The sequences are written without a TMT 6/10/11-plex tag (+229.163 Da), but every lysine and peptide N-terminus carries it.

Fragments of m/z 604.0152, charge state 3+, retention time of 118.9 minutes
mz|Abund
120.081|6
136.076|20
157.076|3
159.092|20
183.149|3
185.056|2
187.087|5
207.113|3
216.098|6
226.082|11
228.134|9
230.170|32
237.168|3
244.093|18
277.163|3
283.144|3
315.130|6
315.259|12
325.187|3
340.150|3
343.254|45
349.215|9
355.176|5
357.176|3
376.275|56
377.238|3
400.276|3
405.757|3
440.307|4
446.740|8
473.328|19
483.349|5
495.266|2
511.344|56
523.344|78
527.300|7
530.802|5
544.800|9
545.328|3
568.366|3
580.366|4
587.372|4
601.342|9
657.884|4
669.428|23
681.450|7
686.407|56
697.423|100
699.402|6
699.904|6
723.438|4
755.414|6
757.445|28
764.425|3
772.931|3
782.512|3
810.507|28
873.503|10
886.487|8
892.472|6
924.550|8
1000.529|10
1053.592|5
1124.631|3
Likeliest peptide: IPAWINEAYFK
Assignment confidence: confident, 99%
Modifications: only the fixed ones
Formula: C83[13C]8H134N16[15N]2O20
Monoisotopic mass: 1809.0231 Da
Error: +0.4 ppm
Intensity explained: 79%
Bonds covered: 10 of 10
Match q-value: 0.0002
Precursor neutral mass: 1809.024 Da
Residues whose order the peaks leave open: none
Peaks accounted for: 697.423 = b4, 523.344 = y2, 686.407 = y3, 511.344 = b3, 376.275 = y1, 343.254 = b1, 230.170 = intact tag, 757.445 = y4, 810.507 = b5, 669.428 = a4, 159.092 = W immonium, 136.076 = Y immonium, 244.093 = int(NE), 315.259 = a1, 226.082 = int(NE-H2O), 1000.529 = y6, 228.134 = int(IN), 924.550 = b6, 886.487 = y5, 315.130 = int(NEA), 216.098 = int(NE-CO), 120.081 = F immonium, 483.349 = a3, 355.176 = int(PAW), 1053.592 = b7, 440.307 = b2, 357.176 = int(INE), 782.512 = a5, 1124.631 = b8

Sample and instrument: Taxonomy: Drosophila melanogaster. Digestion was done with trypsin. MS2 spectra: HCD, acquired on Orbitrap Fusion.